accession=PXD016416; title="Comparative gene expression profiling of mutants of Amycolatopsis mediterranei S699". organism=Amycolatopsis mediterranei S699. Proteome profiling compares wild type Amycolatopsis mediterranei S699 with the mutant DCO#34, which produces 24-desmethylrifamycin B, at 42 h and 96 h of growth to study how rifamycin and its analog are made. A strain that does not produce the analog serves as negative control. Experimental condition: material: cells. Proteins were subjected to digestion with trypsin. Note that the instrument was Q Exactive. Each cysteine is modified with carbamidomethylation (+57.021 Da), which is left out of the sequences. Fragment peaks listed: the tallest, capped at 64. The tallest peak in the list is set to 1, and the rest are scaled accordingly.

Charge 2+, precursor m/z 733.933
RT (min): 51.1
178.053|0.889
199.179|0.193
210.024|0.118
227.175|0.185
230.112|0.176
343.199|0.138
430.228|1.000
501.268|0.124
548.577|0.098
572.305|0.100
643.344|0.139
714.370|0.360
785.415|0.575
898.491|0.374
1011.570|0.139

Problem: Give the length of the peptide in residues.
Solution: The peptide has 15 residues.

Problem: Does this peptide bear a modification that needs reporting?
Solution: No modification to report.

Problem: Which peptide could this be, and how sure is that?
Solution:
  LLTQLLAAAAAPEGK (prob. 99%)

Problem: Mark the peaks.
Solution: 199.179 = a_2, 227.175 = b_2, 230.112 = TQ internal, 343.199 = LTQ internal, 430.228 = y_4, 501.268 = y_5, 572.305 = y_6, 643.344 = y_7, 714.370 = y_8, 785.415 = y_9, 898.491 = y_10, 1011.570 = y_11

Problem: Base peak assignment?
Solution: m/z: 430.228 | Ion: y_4 | Description: the last 4 residues (PEGK), charge 1+